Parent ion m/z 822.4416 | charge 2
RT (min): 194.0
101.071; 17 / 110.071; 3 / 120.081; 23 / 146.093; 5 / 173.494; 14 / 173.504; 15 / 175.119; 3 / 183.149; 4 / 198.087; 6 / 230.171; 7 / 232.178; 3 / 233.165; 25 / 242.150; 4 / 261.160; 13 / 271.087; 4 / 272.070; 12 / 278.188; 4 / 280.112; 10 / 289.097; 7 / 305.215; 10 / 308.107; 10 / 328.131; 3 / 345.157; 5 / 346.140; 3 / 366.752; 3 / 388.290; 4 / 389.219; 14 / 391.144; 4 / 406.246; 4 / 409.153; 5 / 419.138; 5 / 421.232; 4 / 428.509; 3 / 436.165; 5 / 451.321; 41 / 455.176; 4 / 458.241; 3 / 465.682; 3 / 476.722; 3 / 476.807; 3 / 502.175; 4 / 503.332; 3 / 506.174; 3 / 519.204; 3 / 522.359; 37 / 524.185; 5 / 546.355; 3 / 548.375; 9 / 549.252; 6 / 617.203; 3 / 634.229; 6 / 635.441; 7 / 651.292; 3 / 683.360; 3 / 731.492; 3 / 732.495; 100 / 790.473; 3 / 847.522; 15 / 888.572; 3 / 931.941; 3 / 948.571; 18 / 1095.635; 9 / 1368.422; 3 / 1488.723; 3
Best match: FLQC[Carbamidomethyl]FTDPLAK[TMTpro]
Confidence: confident
Modified residues: carbamidomethylation on C4 and a TMTpro tag on K11
Molecular formula: C70[13C]7H119N15[15N]2O20S
Theoretical neutral mass: 1642.8714 Da
Precursor error: -1.6 ppm
Bonds covered: 9 of 10
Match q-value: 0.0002
Species: Mus musculus
Peak annotations: 451.321: y1 +K[TMTpro], 522.359: y2 +A, 635.441: y3 +L, 732.495: y4 +P, 847.522: y5 +D, 948.571: y6 +T, 1095.635: y7 +F, 261.160: b2 +FL, 389.219: b3 +Q, 549.252: b4 +C[Carbamidomethyl], 683.360: y9-H2O^2, 233.165: a2, 242.150: internal LQ, 280.112: internal C[Carbamidomethyl]F-CO, 289.097: internal QC[Carbamidomethyl], 308.107: internal C[Carbamidomethyl]F, 391.144: internal C[Carbamidomethyl]FT-H2O, 409.153: internal C[Carbamidomethyl]FT, 436.165: internal QC[Carbamidomethyl]F, 524.185: internal C[Carbamidomethyl]FTD, 101.071: imm(Q), 120.081: imm(F), 305.215: cleaved tag

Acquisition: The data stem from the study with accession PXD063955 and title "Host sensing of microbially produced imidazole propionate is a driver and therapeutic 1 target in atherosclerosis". Biological source: Mus musculus. The proteins were cleaved with trypsin. Fragment spectra were generated by HCD and measured on Orbitrap Fusion.